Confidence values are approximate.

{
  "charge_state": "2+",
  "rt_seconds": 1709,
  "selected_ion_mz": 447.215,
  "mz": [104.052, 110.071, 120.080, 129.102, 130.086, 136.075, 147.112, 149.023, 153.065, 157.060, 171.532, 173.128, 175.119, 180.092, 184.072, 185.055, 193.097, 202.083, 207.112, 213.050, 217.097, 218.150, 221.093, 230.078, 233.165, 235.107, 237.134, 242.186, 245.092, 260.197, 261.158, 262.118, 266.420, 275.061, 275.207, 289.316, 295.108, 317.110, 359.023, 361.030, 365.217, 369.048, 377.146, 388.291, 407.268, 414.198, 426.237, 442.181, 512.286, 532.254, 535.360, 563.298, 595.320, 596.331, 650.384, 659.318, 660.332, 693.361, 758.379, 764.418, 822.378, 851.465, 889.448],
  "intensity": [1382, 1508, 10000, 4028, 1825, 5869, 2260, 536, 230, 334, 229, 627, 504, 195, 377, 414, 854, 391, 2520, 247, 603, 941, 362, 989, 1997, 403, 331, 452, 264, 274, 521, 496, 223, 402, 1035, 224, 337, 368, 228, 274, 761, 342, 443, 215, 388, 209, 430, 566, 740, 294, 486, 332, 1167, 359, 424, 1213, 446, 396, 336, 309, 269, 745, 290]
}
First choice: AYM[+15.9949]FFAK 0.99
PTMs: oxidation on M3; Chemical formula: C44H60N8O10S; Monoisotopic mass: 892.4153 Da; Intensity explained: 62%; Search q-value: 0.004; Observed mass: 892.415 Da; Residues the ladder does not order: none
Explained peaks: 120.080 [immonium F]; 136.075 [immonium Y]; 129.102 [y1-H2O]; 207.112 [a2]; 147.112 [y1]; 130.086 [y1-NH3]; 104.052 [immonium M]; 659.318 [y5]; 595.320 [y5-CH4SO]; 218.150 [y2]; 365.217 [y3]; 512.286 [y4]; 217.097 [b2-H2O]; 442.181 [int M[+15.9949]FF]; 235.107 [b2]; 295.108 [int M[+15.9949]F]; 822.378 [y6]

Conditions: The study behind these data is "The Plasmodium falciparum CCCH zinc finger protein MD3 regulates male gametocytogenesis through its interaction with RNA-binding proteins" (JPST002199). Experimental condition: organism: Plasmodium falciparum. The sample was digested using trypsin. The method of fragmentation was HCD.